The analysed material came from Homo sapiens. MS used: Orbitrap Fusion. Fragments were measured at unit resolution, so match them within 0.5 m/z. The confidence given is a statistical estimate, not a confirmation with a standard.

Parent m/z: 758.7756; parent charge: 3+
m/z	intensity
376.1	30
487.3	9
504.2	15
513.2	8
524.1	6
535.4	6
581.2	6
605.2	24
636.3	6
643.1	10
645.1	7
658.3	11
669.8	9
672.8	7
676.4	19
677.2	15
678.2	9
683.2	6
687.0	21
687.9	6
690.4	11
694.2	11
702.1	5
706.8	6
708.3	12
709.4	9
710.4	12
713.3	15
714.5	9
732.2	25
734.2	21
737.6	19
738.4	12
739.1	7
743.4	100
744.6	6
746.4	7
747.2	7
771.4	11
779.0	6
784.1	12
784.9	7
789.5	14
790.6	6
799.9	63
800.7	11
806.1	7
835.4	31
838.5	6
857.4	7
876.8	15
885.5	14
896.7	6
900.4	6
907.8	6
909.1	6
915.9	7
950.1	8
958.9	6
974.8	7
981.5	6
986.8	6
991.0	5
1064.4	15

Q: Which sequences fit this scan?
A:
  [+229.1629]-GLLPEELT[+79.9663]PLILATQK[+229.1629], probability 99%

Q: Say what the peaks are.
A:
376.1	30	y1
487.3	9	y2-NH3
504.2	15	y2
513.2	8	b3
524.1	6	none
535.4	6	none
581.2	6	none
605.2	24	y3
636.3	6	none
643.1	10	none
645.1	7	none
658.3	11	y4-H2O
669.8	9	none
672.8	7	none
676.4	19	y4
677.2	15	none
678.2	9	none
683.2	6	none
687.0	21	b10++
687.9	6	none
690.4	11	none
694.2	11	none
702.1	5	none
706.8	6	none
708.3	12	none
709.4	9	none
710.4	12	none
713.3	15	none
714.5	9	none
732.2	25	none
734.2	21	none
737.6	19	none
738.4	12	none
739.1	7	none
743.4	100	b11++
744.6	6	none
746.4	7	none
747.2	7	none
771.4	11	y5-H2O
779.0	6	none
784.1	12	y12-H3PO4++
784.9	7	none
789.5	14	y5
790.6	6	y5 isotope
799.9	63	b12++
800.7	11	none
806.1	7	none
835.4	31	b13++
838.5	6	none
857.4	7	none
876.8	15	none
885.5	14	y6-NH3
896.7	6	none
900.4	6	none
907.8	6	none
909.1	6	none
915.9	7	none
950.1	8	b15++
958.9	6	none
974.8	7	none
981.5	6	b7
986.8	6	none
991.0	5	none
1064.4	15	b8-H3PO4